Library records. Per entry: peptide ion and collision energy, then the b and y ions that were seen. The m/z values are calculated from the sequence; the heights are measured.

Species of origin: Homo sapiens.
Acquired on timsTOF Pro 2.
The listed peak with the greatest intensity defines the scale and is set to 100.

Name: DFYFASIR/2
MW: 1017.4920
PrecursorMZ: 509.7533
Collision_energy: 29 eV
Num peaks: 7
263.103 16 b2+
375.235 18 y3+
426.166 13 b3+
446.272 50 y4+
573.234 9 b4+
593.341 100 y5+
756.404 38 y6+

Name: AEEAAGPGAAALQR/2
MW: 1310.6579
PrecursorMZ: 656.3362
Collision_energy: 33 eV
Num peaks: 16
201.087 31 b2+
330.130 65 b3+
401.167 33 b4+
416.262 30 y3+
472.204 47 b5+
487.299 35 y4+
529.225 30 b6+
558.336 50 y5+
629.373 15 y6+
686.394 6 y7+
754.337 13 b9+
783.447 100 y8+
840.469 76 y9+
896.411 37 b11+
911.506 40 y10+
982.543 6 y11+

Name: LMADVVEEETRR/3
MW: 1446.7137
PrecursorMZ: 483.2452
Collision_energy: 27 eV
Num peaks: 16
281.159 13 y4++
331.220 2 y2+
345.680 13 y5++
410.201 23 y6++
431.196 11 b4+
432.268 7 y3+
459.736 12 y7++
509.270 38 y8++
530.264 5 b5+
561.310 10 y4+
566.783 7 y9++
602.302 100 y10++
667.822 29 y11++
690.353 11 y5+
819.396 13 y6+
918.464 3 y7+

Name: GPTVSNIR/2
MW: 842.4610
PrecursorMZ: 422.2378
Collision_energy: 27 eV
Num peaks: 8
256.129 5 b3+
288.203 6 y2+
355.198 5 b4+
402.246 9 y3+
489.278 100 y4+
588.346 32 y5+
689.394 67 y6+
786.447 5 y7+

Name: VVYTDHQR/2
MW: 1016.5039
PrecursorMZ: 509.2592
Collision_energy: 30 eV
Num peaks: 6
440.236 56 y3+
463.255 43 b4+
555.263 74 y4+
656.311 74 y5+
819.374 100 y6+
918.443 26 y7+

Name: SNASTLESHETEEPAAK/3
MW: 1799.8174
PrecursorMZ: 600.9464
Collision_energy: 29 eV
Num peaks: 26
202.082 20 b2+
218.150 11 y2+
273.119 9 b3+
360.151 9 b4+
386.240 32 y4+
506.241 7 y9++
515.282 7 y5+
528.733 14 b10++
549.757 26 y10++
614.278 40 y11++
644.325 13 y6+
670.820 23 y12++
703.326 17 b7+
721.344 85 y13++
745.373 8 y7+
756.826 24 b14++
764.860 100 y14++
792.345 15 b15++
800.378 43 y15++
857.400 4 y16++
874.415 16 y8+
927.417 11 b9+
1011.474 8 y9+
1056.459 6 b10+
1098.506 15 y10+
1227.549 3 y11+

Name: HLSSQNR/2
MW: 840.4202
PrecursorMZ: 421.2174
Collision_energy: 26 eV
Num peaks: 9
251.150 17 b2+
338.182 3 b3+
417.220 8 y3+
425.214 6 b4+
504.252 14 y4+
553.273 5 b5+
591.284 100 y5+
667.316 5 b6+
704.369 71 y6+

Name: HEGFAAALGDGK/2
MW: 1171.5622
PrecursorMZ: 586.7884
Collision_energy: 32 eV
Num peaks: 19
267.109 90 b2+
319.161 28 y3+
324.130 52 b3+
376.183 49 y4+
471.199 22 b4+
489.267 100 y5+
542.236 33 b5+
560.304 42 y6+
613.273 23 b6+
631.341 11 y7+
684.310 96 b7+
702.378 26 y8+
797.394 28 b8+
849.446 24 y9+
854.416 25 b9+
906.468 56 y10+
969.442 24 b10+
1026.464 41 b11+
1035.510 43 y11+

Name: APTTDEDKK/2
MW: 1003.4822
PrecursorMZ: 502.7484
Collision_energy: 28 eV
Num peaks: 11
270.145 53 b3+
275.208 38 y2+
390.235 51 y3+
486.219 28 b5+
519.277 28 y4+
615.262 67 b6+
634.304 35 y5+
730.289 44 b7+
735.352 51 y6+
836.400 100 y7+
933.452 36 y8+

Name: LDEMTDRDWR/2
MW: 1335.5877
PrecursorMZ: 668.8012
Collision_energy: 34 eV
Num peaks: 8
358.161 38 b3+
361.198 100 y2+
476.225 36 y3+
590.249 17 b5+
632.326 25 y4+
705.276 29 b6+
861.377 9 b7+
976.404 36 b8+

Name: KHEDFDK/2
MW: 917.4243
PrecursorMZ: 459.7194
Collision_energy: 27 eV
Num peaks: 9
262.140 26 y2+
266.161 20 b2+
409.208 39 y3+
510.231 23 b4+
524.235 37 y4+
653.278 46 y5+
657.299 18 b5+
772.326 9 b6+
790.337 100 y6+

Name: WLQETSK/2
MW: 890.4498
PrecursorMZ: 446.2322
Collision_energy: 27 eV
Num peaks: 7
234.145 15 y2+
300.171 24 b2+
335.193 36 y3+
464.235 71 y4+
557.272 24 b4+
592.294 100 y5+
705.378 56 y6+

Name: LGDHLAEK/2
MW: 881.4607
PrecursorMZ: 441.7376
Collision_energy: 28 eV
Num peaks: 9
347.193 50 y3+
423.199 100 b4+
460.277 42 y4+
536.283 38 b5+
597.336 36 y5+
607.320 33 b6+
712.362 24 y6+
736.362 10 b7+
769.384 94 y7+

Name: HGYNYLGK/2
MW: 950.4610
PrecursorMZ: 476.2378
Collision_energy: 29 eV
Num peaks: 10
204.134 19 y2+
317.218 25 y3+
358.151 20 b3+
472.194 100 b4+
480.282 17 y4+
594.325 9 y5+
635.257 55 b5+
748.341 17 b6+
757.388 14 y6+
814.409 21 y7+